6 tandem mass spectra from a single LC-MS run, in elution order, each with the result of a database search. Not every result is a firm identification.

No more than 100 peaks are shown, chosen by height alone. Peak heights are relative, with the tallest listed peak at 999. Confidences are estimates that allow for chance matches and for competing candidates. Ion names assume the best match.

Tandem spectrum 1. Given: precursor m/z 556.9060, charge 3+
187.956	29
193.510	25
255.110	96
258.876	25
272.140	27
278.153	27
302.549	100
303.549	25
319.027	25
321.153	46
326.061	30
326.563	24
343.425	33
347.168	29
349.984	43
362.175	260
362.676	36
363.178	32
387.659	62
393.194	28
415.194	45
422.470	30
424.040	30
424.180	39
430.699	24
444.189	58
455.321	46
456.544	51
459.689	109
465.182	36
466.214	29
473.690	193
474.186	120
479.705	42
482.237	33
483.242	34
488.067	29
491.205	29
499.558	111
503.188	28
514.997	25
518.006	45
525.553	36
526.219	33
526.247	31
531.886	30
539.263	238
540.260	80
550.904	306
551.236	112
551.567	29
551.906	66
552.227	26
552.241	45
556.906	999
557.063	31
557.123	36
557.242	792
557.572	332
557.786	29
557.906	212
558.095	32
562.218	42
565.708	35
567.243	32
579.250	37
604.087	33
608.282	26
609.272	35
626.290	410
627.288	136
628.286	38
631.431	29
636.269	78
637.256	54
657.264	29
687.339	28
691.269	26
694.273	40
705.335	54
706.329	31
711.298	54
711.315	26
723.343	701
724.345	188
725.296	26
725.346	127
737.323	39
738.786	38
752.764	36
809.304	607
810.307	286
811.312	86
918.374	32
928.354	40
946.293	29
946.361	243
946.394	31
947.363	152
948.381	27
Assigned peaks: y4 482.237; y5 +G 539.263; y6 +S 626.290; y7 +P 723.343; y7(2+) 362.175; y8(2+) +H 430.699; b2 +DR 272.140; b5 +DYS 637.256; b6 +D[Carbamidomethyl] 809.304; b7 +H 946.361; b7(2+) 473.690; y2-17 321.153; y6-18 608.282; y6-17 609.272; y7-18 705.335; y7-17 706.329; b2-17 255.110; b7-18 928.354; b7-17(2+) 465.182; b12-18(2+) 657.264; b13-18(2+) 738.786; a7 918.374; prec-18(3+) 550.904; prec(3+) 556.906; y7(2+) isotope 362.676; y7(2+) 2nd isotope 363.178; prec-18(3+) isotope 551.236; prec-18(3+) 2nd isotope 551.567; prec(3+) isotope 557.242; prec(3+) 2nd isotope 557.572; prec(3+) 3rd isotope 557.906; y6 isotope 627.288; y6 2nd isotope 628.286; y7 isotope 724.345; y7 2nd isotope 725.346; b6 isotope 810.307; b6 2nd isotope 811.312; b7 isotope 947.363
Best match: DRDYSD[Carbamidomethyl]HPSGGSYR [35%]; alternatively DRD[Carbamidomethyl]YSDHPSGGSYR [25%]; alternatively [Carbamidomethyl]-DRDYSDHPSGGSYR [10%]

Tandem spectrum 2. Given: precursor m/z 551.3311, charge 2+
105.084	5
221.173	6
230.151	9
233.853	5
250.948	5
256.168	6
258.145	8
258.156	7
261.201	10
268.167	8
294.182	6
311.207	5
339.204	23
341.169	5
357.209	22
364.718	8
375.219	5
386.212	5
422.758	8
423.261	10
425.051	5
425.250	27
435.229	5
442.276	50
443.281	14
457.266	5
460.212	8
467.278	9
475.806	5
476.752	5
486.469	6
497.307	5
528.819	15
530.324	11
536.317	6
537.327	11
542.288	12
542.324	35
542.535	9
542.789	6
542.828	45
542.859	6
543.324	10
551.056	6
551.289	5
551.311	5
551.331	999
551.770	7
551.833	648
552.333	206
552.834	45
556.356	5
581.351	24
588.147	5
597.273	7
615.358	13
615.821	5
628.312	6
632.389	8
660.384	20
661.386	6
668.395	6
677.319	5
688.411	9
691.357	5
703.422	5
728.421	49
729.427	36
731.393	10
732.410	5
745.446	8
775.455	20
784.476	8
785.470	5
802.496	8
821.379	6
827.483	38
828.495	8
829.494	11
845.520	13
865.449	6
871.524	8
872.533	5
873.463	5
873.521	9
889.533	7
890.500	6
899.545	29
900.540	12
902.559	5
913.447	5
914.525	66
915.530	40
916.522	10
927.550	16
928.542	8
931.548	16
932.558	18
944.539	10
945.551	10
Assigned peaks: y4 442.276; y6 +FR 745.446; y7(2+) +V 422.758; y8 +S 931.548; b2 +[Carbamidomethyl]-IS 258.145; b3 +V 357.209; b5 +FR 660.384; b8 +PGL 927.550; y4-17 425.250; y5-17 581.351; y6-17 728.421; y6-17(2+) 364.718; y7-17 827.483; y8-17 914.525; y8-18(2+) 457.266; b3-18 339.204; a2 230.151; a5 632.389; a8 899.545; prec-18(2+) 542.324; prec(2+) 551.331; int(PGL) 268.167; y4 isotope 443.281; prec-18(2+) isotope 542.828; prec(2+) isotope 551.833; prec(2+) 2nd isotope 552.333; prec(2+) 3rd isotope 552.834; b5 isotope 661.386; y6-17 isotope 729.427; a8 isotope 900.540; y8-17 isotope 915.530; y8 isotope 932.558
Best match: [Carbamidomethyl]-ISVFRPGLR [85%]

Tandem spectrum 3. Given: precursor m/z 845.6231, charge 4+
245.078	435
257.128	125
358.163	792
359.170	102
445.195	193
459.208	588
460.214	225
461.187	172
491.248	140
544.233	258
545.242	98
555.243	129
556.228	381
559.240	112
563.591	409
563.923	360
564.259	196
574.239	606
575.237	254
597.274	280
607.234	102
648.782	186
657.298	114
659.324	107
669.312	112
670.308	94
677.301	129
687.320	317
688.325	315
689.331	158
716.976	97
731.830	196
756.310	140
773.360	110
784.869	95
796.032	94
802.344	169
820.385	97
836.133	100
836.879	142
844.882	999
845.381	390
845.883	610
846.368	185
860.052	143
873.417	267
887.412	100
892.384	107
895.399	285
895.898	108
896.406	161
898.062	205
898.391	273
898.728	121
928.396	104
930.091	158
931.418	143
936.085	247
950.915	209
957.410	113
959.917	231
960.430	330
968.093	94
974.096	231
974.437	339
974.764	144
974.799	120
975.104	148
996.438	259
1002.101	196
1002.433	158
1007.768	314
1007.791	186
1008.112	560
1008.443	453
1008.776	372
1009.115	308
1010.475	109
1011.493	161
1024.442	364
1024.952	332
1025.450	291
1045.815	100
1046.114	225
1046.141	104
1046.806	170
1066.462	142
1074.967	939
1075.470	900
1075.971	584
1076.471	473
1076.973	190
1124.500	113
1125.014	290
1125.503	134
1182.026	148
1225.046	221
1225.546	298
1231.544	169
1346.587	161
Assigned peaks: y4 491.248; y6 +AD 677.301; y8 +PV 873.417; y9 +H 1010.475; y13(2+) 731.830; y15(3+) +PE 563.591; y16(2+) +T 895.399; y16(3+) 597.274; y17(2+) +E 959.917; y18(2+) +E 1024.442; y19(2+) +T 1074.967; y19(3+) 716.976; y20(2+) +V 1124.500; y22(2+) +SN 1225.046; y24(2+) +DQ 1346.587; y24(3+) 898.062; y26(3+) +DL 974.096; y27(3+) +T 1007.768; b2 +DE 245.078; b3 +L 358.163; b4 +T 459.208; b5 +D 574.239; b6 +L 687.320; b7 +D 802.344; y17-18(2+) 950.915; y19-17(2+) 1066.462; b5-18 556.228; b6-18 669.312; a6 659.324; int(TDLD) 445.195; int(TEET) 461.187; b3 isotope 359.170; b4 isotope 460.214; y15(3+) isotope 563.923; y15(3+) 2nd isotope 564.259; b5 isotope 575.237; b6 isotope 688.325; b6 2nd isotope 689.331; y16(2+) isotope 895.898; y16(2+) 2nd isotope 896.406; y24(3+) isotope 898.391; y24(3+) 2nd isotope 898.728; y26(3+) isotope 974.437; y26(3+) 2nd isotope 974.764; y26(3+) 3rd isotope 975.104; y27(3+) isotope 1008.112; y27(3+) 2nd isotope 1008.443; y27(3+) 3rd isotope 1008.776; y18(2+) isotope 1024.952; y18(2+) 2nd isotope 1025.450; y19(2+) isotope 1075.470; y19(2+) 2nd isotope 1075.971; y19(2+) 3rd isotope 1076.471; y22(2+) isotope 1225.546
Best match: DELTDLDQSNVTEETPEGEEHHPVADTENK via the M+1 peak [85%]

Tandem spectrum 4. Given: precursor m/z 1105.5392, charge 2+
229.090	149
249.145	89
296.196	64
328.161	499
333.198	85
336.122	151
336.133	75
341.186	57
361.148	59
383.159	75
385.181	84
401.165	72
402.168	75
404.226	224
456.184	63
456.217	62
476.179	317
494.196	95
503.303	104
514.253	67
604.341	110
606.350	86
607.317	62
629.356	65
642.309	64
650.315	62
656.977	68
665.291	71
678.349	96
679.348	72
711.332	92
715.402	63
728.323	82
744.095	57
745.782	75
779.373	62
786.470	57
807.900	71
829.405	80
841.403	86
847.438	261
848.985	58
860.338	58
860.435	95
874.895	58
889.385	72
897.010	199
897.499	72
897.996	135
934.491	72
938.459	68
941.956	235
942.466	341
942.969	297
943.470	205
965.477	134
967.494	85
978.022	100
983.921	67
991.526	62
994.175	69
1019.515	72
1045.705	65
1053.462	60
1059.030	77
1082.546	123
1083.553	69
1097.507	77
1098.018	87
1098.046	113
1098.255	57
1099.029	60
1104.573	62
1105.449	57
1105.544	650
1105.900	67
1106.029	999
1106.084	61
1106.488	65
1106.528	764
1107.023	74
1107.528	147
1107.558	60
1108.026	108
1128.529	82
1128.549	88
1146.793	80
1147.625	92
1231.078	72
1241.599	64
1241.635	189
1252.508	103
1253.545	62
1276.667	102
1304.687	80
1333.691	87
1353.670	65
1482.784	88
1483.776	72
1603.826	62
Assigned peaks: y6 678.349; y8 +TW 965.477; y9 +Y 1128.549; y10 +I 1241.635; y12 +LQ 1482.784; y16(2+) 941.956; b2 +[Carbamidomethyl]-GN 229.090; b3 +V 328.161; b7 728.323; b8 +L 841.403; b10 +QI 1082.546; prec(2+) 1105.544; int(PSSE) 401.165; int(PSSEL) 514.253; int(PSSELQ) 642.309; y6 isotope 679.348; y16(2+) isotope 942.466; y16(2+) 2nd isotope 942.969; y16(2+) 3rd isotope 943.470; b10 isotope 1083.553; y12 isotope 1483.776
Best match: [Carbamidomethyl]-GNVPSSELQIYTWMDATLK [40%]

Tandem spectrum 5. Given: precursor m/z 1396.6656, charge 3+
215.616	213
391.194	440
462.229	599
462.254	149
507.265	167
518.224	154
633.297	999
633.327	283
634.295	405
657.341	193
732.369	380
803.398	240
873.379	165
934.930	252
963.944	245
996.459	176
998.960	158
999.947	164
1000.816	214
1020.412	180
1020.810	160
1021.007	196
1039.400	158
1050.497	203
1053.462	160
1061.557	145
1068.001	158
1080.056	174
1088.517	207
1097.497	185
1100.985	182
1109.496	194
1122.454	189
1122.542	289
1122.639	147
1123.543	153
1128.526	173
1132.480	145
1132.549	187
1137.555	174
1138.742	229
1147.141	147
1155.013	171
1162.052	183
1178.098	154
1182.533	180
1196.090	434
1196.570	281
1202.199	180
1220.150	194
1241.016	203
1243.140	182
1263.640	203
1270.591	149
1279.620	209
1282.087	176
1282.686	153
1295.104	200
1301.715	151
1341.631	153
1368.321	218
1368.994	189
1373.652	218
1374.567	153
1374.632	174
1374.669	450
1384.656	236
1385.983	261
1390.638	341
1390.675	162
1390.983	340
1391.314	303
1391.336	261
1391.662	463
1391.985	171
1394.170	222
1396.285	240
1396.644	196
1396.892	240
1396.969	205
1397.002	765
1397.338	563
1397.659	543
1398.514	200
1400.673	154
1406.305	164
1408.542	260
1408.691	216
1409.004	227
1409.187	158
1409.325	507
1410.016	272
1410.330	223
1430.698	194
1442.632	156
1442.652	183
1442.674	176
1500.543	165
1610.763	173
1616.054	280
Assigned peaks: y3 +ESR 391.194; b12 1279.620; b13 +Y 1442.674; b19(2+) 1122.542; b11-18 1132.549; prec-64(3+) 1374.669
Best match: EGQDVPLKPDAEYPEWLFEM[Oxidation]N[Deamidated]LGPPKTLEELDPESR via the M+2 peak [25%]; alternatively EGQDVPLKPDAEYPEWLFEM[Oxidation]NLGPPKTLEELDPESR via the M+3 peak [10%]; alternatively LYNPDVRYSFNIPIEDKPQQFYWNSHGPWQAC[Carbamidomethyl]SK via the M+3 peak [5%]

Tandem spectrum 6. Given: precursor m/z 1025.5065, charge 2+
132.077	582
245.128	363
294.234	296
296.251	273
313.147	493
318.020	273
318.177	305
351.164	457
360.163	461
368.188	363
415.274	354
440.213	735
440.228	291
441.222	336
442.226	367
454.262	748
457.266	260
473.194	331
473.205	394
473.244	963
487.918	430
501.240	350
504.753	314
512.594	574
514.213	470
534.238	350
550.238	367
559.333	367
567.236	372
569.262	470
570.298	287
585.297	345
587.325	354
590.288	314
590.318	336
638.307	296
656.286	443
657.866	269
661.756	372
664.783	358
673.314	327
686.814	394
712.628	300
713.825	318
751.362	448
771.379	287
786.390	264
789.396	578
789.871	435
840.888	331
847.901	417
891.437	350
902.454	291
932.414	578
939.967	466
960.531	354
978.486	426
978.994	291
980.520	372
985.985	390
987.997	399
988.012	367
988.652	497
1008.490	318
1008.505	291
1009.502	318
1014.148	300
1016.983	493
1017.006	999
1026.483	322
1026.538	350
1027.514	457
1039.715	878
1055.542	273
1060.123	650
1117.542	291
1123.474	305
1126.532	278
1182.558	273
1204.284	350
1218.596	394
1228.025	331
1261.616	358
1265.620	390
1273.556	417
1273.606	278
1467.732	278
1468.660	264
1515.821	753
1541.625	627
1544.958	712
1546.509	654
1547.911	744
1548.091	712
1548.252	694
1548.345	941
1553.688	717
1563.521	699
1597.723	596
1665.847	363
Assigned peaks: no ion series assigned
Best match: not identified

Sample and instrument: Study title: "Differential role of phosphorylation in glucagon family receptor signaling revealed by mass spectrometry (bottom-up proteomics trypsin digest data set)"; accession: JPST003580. Sample origin: Homo sapiens. Conditions of this sample: strain: FreeStyle 293-F; material: cells; treatment: glucagon (1-29); dose: 1 µM; time: 10 min. Proteolytic enzyme: trypsin.